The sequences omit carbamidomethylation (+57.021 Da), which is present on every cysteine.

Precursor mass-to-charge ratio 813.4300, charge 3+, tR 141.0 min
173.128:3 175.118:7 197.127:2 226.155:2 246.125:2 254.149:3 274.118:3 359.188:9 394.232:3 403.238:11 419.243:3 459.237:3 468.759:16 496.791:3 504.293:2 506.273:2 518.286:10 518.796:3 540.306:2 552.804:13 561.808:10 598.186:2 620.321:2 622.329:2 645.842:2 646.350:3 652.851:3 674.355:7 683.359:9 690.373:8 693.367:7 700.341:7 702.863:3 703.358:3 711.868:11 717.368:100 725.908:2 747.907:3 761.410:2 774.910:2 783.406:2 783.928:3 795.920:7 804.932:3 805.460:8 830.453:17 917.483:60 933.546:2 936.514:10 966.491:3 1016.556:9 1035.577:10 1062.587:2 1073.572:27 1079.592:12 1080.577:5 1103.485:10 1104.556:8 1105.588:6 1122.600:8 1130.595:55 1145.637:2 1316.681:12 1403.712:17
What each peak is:
y1+ 175.118
int. PV 197.127
int. SW-CO 246.125
int. SW 274.118
y6++ 359.188
b7-H2O++ 394.232
b7++ 403.238
y3+ 419.243
y8++ 459.237
b8++ 468.759
y4+ 506.273
b9++ 518.286
b10-H2O++ 552.804
b10++ 561.808
y5+ 620.321
b11-H2O++ 645.842
b12-H2O++ 674.355
b12++ 683.359
y6-NH3+ 700.341
b13-H2O++ 702.863
b13-NH3++ 703.358
b13++ 711.868
y6+ 717.368
b14++ 761.410
b15-H2O++ 795.920
b15++ 804.932
b7+ 805.460
y7+ 830.453
y8+ 917.483
b8+ 936.514
y9+ 1016.556
b9+ 1035.577
y10+ 1073.572
b10-NH3+ 1105.588
b10+ 1122.600
y11+ 1130.595
y12+ 1316.681
y13+ 1403.712
Sequences that fit:
- [Carbamyl]-KPVKHTAMVSWGGVSIPNSPFR (confident)
Modifications: carbamylation on the N-terminus | Formula: C110H172N32O29S | Calculated mass: 2437.2689 Da | Error: -0.3 ppm | From protein: Filamin-A (FLNA, P21333) | Protein's organism: Homo sapiens | Neutral mass: 2437.268 Da | Stretches of unproven order: K1-A7, P20-F21

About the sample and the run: Source species: Homo sapiens. Sample details: material: saphenous vein tissue; clinical group: normal saphenous vein; extract: 4 M guanidine hydrochloride extract. Enzymatic digestion was performed using trypsin. MS2 fragmentation method: HCD.